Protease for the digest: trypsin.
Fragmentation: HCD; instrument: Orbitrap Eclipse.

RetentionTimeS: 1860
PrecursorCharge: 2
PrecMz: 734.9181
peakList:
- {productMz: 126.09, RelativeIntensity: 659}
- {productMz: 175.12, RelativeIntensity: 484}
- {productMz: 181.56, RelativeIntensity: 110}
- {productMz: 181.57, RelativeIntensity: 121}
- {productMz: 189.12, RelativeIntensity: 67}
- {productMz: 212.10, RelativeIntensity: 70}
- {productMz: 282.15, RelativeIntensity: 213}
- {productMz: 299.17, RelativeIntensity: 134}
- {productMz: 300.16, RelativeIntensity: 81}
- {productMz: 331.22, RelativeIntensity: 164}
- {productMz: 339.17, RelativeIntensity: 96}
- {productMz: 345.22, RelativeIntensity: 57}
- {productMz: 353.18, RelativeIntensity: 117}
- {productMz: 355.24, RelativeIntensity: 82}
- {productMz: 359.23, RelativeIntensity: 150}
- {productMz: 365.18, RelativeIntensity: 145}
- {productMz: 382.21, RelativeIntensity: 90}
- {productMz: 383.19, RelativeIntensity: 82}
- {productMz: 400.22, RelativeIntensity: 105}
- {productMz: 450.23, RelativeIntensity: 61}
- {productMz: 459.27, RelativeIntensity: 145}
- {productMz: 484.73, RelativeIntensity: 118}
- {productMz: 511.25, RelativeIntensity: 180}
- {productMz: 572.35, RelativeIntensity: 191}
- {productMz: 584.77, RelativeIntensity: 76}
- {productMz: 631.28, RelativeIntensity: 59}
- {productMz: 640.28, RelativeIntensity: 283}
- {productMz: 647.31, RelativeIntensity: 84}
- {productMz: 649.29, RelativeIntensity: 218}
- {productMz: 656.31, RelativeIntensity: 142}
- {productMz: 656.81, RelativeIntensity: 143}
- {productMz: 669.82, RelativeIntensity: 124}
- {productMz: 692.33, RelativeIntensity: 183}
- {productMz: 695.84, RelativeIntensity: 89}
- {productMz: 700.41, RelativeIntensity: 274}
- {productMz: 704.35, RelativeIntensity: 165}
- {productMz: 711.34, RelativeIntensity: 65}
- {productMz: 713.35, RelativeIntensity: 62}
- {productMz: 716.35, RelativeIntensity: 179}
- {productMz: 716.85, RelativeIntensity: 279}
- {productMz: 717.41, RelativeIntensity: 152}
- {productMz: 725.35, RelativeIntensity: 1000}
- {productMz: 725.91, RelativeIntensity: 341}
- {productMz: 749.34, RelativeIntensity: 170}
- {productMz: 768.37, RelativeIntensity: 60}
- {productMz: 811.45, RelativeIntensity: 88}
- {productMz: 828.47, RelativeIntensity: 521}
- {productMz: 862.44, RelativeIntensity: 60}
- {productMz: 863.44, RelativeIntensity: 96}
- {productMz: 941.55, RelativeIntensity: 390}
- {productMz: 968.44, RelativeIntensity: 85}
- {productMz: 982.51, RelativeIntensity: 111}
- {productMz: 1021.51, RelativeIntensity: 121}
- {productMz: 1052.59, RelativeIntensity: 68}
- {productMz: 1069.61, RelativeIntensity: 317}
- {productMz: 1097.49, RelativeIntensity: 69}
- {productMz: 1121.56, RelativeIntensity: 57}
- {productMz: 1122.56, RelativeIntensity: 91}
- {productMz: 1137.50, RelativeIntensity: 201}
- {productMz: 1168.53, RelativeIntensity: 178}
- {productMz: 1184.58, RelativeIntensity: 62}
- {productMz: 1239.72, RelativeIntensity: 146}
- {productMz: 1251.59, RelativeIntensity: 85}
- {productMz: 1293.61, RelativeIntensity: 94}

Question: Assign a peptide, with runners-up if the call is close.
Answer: QTK[Acetyl]QIQQLNK[Acetyl]R
Estimated probability: 90%

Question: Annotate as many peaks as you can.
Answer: 126.09 [immonium K(ac)-NH3], 175.12 [y1], 212.10 [b2-H2O], 345.22 [y2], 382.21 [b3-H2O], 383.19 [b3-NH3], 400.22 [b3], 459.27 [y3], 511.25 [b4-NH3], 572.35 [y4], 700.41 [y5], 725.91 [precursor-H2O²⁺], 811.45 [y6-NH3], 828.47 [y6], 941.55 [y7], 1052.59 [y8-NH3], 1069.61 [y8], 1239.72 [y9]